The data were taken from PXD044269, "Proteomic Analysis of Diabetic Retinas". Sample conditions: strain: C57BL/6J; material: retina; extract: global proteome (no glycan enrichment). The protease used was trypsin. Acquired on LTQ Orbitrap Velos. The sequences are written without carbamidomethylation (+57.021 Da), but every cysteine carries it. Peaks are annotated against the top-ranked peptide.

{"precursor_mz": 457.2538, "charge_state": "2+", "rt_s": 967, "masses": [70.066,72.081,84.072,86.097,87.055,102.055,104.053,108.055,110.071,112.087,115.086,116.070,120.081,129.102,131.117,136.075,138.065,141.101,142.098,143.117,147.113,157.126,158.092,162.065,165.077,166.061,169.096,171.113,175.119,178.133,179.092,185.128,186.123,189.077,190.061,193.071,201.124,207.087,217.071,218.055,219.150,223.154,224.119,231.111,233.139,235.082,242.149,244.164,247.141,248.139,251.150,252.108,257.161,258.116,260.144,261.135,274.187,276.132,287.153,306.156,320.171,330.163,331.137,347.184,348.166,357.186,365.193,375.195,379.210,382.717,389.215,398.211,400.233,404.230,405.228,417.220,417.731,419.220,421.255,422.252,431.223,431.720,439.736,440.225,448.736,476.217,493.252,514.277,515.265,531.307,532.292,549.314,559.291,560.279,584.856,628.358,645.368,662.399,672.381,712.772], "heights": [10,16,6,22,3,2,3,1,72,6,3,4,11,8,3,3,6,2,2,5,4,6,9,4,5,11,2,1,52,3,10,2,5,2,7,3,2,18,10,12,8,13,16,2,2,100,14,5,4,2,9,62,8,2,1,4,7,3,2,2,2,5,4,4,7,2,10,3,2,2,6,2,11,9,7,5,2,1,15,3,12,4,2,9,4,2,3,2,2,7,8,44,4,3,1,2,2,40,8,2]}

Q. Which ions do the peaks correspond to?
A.
m/z 175.119: y1+
m/z 274.187: y2+
m/z 421.255: y3+
m/z 549.314: y4+
m/z 662.399: y5+
m/z 400.233: y6++
m/z 252.108: b2+
m/z 365.193: b3+
m/z 493.252: b4+
m/z 158.092: y1-NH3+
m/z 257.161: y2-NH3+
m/z 404.230: y3-NH3+
m/z 531.307: y4-H2O+
m/z 532.292: y4-NH3+
m/z 645.368: y5-NH3+
m/z 235.082: b2-NH3+
m/z 347.184: b3-H2O+
m/z 348.166: b3-NH3+
m/z 87.055: a1+
m/z 448.736: prec-NH3++
m/z 223.154: internal-HL-CO
m/z 242.149: internal-LQ
m/z 248.139: internal-QF-CO
m/z 251.150: internal-HL
m/z 276.132: internal-QF
m/z 379.210: internal-HLQ
m/z 389.215: internal-LQF
m/z 72.081: immonium V
m/z 86.097: immonium L/I
m/z 110.071: immonium H
m/z 112.087: immonium R-NH3
m/z 120.081: immonium F

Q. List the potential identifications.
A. NHLQFVR (99%)

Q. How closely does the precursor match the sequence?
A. The error is +0.1 ppm relative to the theoretical m/z of 457.2538.

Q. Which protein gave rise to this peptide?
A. Lengsin (Lgsn, Q8CIX8), residues 137 to 143.

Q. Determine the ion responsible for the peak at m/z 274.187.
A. m/z 274.187 is labelled y2+, which refers to the last 2 residues (VR), charge 1+.

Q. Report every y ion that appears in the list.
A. y1, y2, y3, y4, y5 and y6.